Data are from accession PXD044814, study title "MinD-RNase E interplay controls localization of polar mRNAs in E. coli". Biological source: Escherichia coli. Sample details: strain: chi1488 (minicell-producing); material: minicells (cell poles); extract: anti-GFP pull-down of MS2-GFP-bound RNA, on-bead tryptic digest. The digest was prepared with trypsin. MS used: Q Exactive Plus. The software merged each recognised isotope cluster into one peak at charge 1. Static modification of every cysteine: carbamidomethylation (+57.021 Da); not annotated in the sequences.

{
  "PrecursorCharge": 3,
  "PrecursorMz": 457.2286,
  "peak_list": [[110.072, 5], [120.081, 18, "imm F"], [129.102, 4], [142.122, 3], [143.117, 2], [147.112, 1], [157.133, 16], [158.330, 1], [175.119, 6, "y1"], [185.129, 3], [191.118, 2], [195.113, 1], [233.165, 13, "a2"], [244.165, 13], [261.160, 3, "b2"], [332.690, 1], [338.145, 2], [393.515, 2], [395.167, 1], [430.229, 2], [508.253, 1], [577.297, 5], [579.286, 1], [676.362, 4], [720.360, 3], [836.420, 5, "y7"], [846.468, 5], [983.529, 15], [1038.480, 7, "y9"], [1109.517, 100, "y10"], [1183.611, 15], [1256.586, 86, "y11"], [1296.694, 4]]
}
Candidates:
* IFASDRVSGMMR (90%)
Modified residues: none | Molecular formula: C57H96N18O17S2 | Calculated mass: 1368.6642 Da | Matched intensity: 68% | Cleavages seen: 5 of 11 | Measured neutral mass: 1368.664 Da | Order taken from the database: S4-D5, R6-M11